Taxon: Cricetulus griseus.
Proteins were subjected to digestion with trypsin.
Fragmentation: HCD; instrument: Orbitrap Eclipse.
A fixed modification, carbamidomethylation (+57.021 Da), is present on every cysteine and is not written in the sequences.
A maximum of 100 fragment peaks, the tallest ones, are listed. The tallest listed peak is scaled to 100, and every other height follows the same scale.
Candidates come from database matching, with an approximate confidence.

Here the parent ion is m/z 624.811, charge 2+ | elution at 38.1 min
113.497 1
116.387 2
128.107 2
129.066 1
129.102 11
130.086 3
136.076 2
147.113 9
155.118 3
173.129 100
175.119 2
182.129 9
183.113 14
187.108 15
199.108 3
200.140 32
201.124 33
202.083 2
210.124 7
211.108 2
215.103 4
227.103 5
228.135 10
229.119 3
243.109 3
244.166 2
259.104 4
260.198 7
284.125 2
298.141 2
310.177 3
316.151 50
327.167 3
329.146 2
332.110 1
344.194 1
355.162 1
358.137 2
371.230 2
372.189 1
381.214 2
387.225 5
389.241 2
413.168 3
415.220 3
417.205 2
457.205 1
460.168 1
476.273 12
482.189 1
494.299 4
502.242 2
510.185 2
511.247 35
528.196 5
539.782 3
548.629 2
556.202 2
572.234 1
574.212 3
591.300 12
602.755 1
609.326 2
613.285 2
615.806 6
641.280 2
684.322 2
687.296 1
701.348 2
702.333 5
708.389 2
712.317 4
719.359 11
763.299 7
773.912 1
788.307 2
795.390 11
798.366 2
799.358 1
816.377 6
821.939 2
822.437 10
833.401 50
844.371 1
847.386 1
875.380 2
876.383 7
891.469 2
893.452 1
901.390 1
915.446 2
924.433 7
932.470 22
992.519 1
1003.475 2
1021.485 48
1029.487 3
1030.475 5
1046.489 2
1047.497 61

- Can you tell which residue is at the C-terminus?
  The residue is lysine (K).

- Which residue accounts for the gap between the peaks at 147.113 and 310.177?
  Here the gap is 163.064, a match for tyrosine (Y) with its residue mass of 163.063.

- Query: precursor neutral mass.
  1247.607 Da, which is the difference m/z − 1.00728 multiplied by 2.

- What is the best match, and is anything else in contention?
  QVPEGEDIAYK, probability 99%

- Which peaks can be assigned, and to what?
  y1-H2O+ 129.10
y1-NH3+ 130.09
imm(Y) 136.08
y1+ 147.11
a2+ 200.14
b2-H2O+ 210.12
b2-NH3+ 211.11
b2+ 228.14
int. PEG 284.13
y2+ 310.18
y3+ 381.21
int. PEGE 413.17
y4+ 494.30
y9-H2O++ 502.24
b5+ 511.25
int. PEGED 528.20
y5+ 609.33
p-H2O++ 615.81
int. PEGEDI 641.28
y7+ 795.39
y8+ 924.43
y9-H2O+ 1003.48
y9+ 1021.49
Another precursor seems to contribute: SLDVNQDSELK (2+, m/z 624.31): b2+ 201.12, y2+ 260.20, b3+ 316.15, y3+ 389.24, b4+ 415.22, y4+ 476.27, y5+ 591.30, y6+ 719.36, y7+ 833.40, y8+ 932.47, y9+ 1047.50